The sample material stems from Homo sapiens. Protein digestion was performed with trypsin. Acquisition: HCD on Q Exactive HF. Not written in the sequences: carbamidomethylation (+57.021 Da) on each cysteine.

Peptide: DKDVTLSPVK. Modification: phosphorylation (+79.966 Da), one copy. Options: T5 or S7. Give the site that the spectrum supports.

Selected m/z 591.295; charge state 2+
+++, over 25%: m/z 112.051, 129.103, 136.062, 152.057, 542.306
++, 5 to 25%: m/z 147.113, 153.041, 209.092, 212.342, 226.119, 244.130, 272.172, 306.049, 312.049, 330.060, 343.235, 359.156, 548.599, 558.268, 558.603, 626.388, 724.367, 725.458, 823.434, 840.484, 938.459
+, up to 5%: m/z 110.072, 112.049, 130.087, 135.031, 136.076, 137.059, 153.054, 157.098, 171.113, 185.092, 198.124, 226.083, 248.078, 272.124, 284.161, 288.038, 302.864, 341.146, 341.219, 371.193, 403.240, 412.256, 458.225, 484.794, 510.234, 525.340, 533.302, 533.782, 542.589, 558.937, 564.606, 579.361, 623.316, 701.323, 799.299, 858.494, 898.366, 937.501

Result: site S7, DKDVTLS[Phospho]PVK. Evidence: y4 at 510.234 and y5 at 623.316. Fits S7. Does not fit T5.

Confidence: 0.99
Fragment ions: 129.103 [y1-H2O]; 130.087 [y1-NH3]; 147.113 [y1]; 226.119 [b2-H2O]; 244.130 [b2]; 341.146 [b3-H2O]; 343.235 [y3]; 359.156 [b3]; 371.193 [b7-H3PO4²⁺]; 412.256 [y4-H3PO4]; 458.225 [b4]; 484.794 [y9-H3PO4²⁺]; 510.234 [y4]; 525.340 [y5-H3PO4]; 533.782 [y9²⁺]; 542.306 [prec-H3PO4²⁺]; 623.316 [y5]; 626.388 [y6-H3PO4]; 724.367 [y6]; 725.458 [y7-H3PO4]; 823.434 [y7]; 840.484 [y8-H3PO4]; 937.501 [b9-H3PO4]; 938.459 [y8]